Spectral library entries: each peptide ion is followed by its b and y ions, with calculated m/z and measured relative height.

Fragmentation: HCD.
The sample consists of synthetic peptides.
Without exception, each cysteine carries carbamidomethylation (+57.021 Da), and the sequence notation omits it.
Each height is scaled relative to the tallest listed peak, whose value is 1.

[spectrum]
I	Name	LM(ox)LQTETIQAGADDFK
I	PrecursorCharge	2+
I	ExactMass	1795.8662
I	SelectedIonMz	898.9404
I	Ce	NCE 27
#m/z,相対強度,帰属
147.1128,0.050,y1
261.1267,1.000,b2
294.1812,0.179,y2
374.2108,0.350,b3
409.2082,0.093,y3
502.2694,0.209,b4
524.2351,0.135,y4
595.2722,0.066,y5
603.3171,0.086,b5
648.3093,0.006,y12 2+
652.2937,0.373,y6
712.3386,0.019,y13 2+
723.3308,0.428,y7
732.3597,0.071,b6
768.8807,0.061,y14 2+
833.4073,0.154,b7
842.3984,0.045,y15 2+
851.3893,0.376,y8
946.4914,0.058,b8
964.4734,0.256,y9
1065.5211,0.375,y10
1074.5499,0.032,b9
1145.5870,0.040,b10
1194.5637,0.323,y11
1202.6085,0.006,b11
1273.6456,0.012,b12
1295.6113,0.628,y12
1388.6726,0.028,b13
1423.6699,0.224,y13
1503.6996,0.010,b14
1536.7540,0.431,y14

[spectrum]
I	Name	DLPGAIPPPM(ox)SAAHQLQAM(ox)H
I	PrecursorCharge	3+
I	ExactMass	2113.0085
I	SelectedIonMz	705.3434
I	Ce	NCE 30
#m/z,相対強度,帰属
156.0768,0.078,y1
229.1183,0.026,b2
303.1122,0.032,y2
374.1493,0.037,y3
383.1925,0.019,b4
454.2296,0.119,b5
502.2079,0.024,y4
567.3137,0.036,b6
615.2919,0.017,y5
677.3055,0.090,y12 2+
725.8319,0.164,y13 2+
743.3505,0.162,y6
774.3583,1.000,y14 2+
830.9003,0.058,y15 2+
880.4094,0.016,y7
894.9296,0.006,y17 2+
943.4560,0.023,y18 2+
951.4465,0.005,y8
1353.6038,0.020,y12
1450.6566,0.014,y13

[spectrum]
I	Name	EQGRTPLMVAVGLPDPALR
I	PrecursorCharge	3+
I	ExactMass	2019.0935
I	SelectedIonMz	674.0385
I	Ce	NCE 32
#m/z,相対強度,帰属
175.1190,0.071,y1
228.6501,0.011,y4 2+
258.1085,0.024,b2
288.2030,0.011,y2
334.6899,0.149,y6 2+
391.2320,0.025,y7 2+
391.7114,0.032,b7 2+
456.2929,1.000,y4
457.2317,0.236,b8 2+
506.7658,0.416,b9 2+
542.2844,0.348,b10 2+
571.3198,0.042,y5
591.8186,0.048,b11 2+
620.3293,0.047,b12 2+
668.3726,0.879,y6
725.3978,0.021,b14 2+
781.4567,0.110,y7
782.4155,0.104,b7
838.4781,0.580,y8
882.0035,0.014,y17 2+
913.4560,0.237,b8
937.5466,0.147,y9
1008.5837,0.094,y10
1012.5244,0.074,b9
1083.5615,0.177,b10
1107.6521,0.013,y11
1182.6300,0.018,b11
1239.6514,0.087,b12
1352.7355,0.026,b13

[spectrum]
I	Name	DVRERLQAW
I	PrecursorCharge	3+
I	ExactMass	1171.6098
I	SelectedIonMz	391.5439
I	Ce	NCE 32
#m/z,相対強度,帰属
205.0972,0.747,y1
215.1026,0.101,b2
328.6774,0.422,b5 2+
385.2194,0.676,b6 2+
449.2487,1.000,b7 2+
484.7672,0.186,b8 2+
517.2769,0.094,y4

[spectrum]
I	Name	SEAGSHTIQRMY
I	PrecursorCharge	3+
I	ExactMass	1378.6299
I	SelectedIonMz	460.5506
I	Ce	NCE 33
#m/z,相対強度,帰属
182.0812,1.000,y1
217.0819,0.363,b2
288.1190,0.032,b3
313.1216,0.031,y2
345.1405,0.088,b4
355.6863,0.040,y5 2+
469.2228,0.110,y3
474.7396,0.241,y7 2+
518.2557,0.028,y8 2+
546.7664,0.123,y9 2+
582.2849,0.437,y10 2+
597.2814,0.241,y4
646.8062,0.048,y11 2+
710.3654,0.430,y5
811.4131,0.588,y6
948.4720,0.086,y7

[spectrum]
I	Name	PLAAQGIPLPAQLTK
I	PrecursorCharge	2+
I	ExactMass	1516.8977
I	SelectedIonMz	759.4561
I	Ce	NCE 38
#m/z,相対強度,帰属
147.1128,0.188,y1
211.1441,0.939,b2
248.1605,0.126,y2
282.1812,0.802,b3
353.2183,0.273,b4
361.2445,0.097,y3
481.2769,0.090,b5
489.3031,0.107,y4
538.2984,0.219,b6
560.3402,0.037,y5
651.3824,0.087,b7
657.3930,1.000,y6
748.4352,0.023,b8
770.4771,0.051,y7
861.5193,0.062,b9
867.5298,0.733,y8
980.6139,0.038,y9
1037.6354,0.077,y10
1236.7311,0.032,y12
1307.7682,0.023,y13

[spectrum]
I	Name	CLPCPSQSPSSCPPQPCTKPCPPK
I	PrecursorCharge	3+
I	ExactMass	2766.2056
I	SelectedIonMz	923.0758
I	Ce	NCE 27
#m/z,相対強度,帰属
274.1220,0.363,b2
341.2183,0.187,y3
371.1747,0.052,b3
531.2054,0.098,b4
542.7675,0.221,y9 2+
598.3018,0.068,y5
655.3232,0.098,y11 2+
703.8496,0.475,y12 2+
919.4233,0.239,y16 2+
962.9393,0.103,y17 2+
1084.5278,0.415,y9
1119.0110,1.000,y20 2+
1199.0264,0.059,y21 2+
1247.5527,0.851,y22 2+
1309.6392,0.081,y11
1406.6919,0.156,y12

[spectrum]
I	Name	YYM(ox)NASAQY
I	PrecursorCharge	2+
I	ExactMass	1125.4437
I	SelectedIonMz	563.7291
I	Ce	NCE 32
#m/z,相対強度,帰属
182.0812,1.000,y1
310.1397,0.089,y2
327.1339,0.072,b2
474.1693,0.135,b3
588.2123,0.153,b4
659.2494,0.274,b5
746.2814,0.076,b6

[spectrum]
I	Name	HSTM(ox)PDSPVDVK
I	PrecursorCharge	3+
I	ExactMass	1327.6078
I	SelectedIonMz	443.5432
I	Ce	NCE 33
#m/z,相対強度,帰属
147.1128,0.566,y1
225.0982,0.298,b2
237.0943,0.112,b4 2+
246.1812,0.825,y2
279.1683,0.140,y5 2+
326.1459,0.449,b3
361.2082,0.272,y3
386.6501,0.047,b7 2+
428.7242,0.033,y8 2+
460.2766,0.179,y4
473.1813,1.000,b4
557.3293,0.483,y5
644.3614,0.486,y6
759.3883,0.084,y7
856.4411,0.085,y8

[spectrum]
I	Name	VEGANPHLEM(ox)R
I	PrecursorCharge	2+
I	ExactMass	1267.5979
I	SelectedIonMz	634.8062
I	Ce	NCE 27
#m/z,相対強度,帰属
175.1190,0.054,y1
229.1183,0.189,b2
286.1397,0.176,b3
322.1544,0.156,y2
351.1736,0.084,y5 2+
357.1768,0.147,b4
399.7000,0.254,y6 2+
451.1969,0.136,y3
456.7214,0.136,y7 2+
471.2198,0.217,b5
492.2400,0.049,y8 2+
520.7507,0.788,y9 2+
564.2810,0.180,y4
568.2725,0.042,b6
585.2720,0.288,y10 2+
701.3399,0.123,y5
705.3315,0.054,b7
798.3927,1.000,y6
818.4155,0.071,b8
912.4356,0.201,y7
947.4581,0.105,b9
1040.4941,0.269,y9
1169.5367,0.039,y10